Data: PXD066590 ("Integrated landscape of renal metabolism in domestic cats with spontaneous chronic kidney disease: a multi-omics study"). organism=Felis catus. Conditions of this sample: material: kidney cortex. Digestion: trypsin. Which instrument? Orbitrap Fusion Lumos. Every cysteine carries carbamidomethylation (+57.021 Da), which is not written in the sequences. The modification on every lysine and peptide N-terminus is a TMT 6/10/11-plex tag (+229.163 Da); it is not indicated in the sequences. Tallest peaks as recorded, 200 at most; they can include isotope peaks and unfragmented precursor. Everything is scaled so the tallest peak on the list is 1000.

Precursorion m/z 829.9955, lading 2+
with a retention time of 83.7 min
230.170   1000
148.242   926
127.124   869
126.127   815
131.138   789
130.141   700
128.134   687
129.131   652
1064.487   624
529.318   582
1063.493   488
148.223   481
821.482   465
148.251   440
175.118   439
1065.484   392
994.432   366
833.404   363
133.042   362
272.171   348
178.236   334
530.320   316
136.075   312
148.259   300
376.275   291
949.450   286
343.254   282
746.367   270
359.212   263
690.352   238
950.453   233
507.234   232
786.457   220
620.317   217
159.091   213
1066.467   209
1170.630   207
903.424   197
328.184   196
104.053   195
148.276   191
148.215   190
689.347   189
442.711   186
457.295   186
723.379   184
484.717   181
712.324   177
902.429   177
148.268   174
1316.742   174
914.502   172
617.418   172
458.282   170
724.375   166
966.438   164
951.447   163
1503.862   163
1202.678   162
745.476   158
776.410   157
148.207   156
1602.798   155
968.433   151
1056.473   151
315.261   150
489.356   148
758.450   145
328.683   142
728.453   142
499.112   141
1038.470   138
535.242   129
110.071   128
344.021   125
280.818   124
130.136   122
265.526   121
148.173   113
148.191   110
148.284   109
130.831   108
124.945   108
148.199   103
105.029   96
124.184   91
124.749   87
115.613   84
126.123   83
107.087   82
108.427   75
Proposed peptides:
1. LNSELQQQLK (99%)
Formula: C67[13C]8H129N17[15N]2O22 | Calculated monoisotopic mass: 1657.9769 Da | Mass error: -0.3 ppm | Matched intensity: 36% | Bonds covered: 7 of 9 | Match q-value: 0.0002
Assignments: 126.12 reporter | 126.13 reporter | 127.12 reporter | 128.13 reporter | 129.13 reporter | 130.14 reporter | 130.14 reporter | 131.14 reporter | 230.17 tag ion | 315.26 a1 | 343.25 b1 | 376.28 y1 | 457.30 b2 | 489.36 y2 | 617.42 y3 | 728.45 y4-17 | 745.48 y4 | 786.46 b5 | 821.48 precursor-17^2 | 914.50 b6 | 1170.63 b8 | 1202.68 y8 | 1316.74 y9
Looks chimeric with: EGICGSCAMNINGGNTLACTR/3 at m/z 829.05, with 175.12 y1 | 507.23 y4 | 529.32 b3 | 620.32 y5 | 689.35 b4 | 746.37 b5 | 833.40 b6 | 949.45 y9 | 1063.49 y10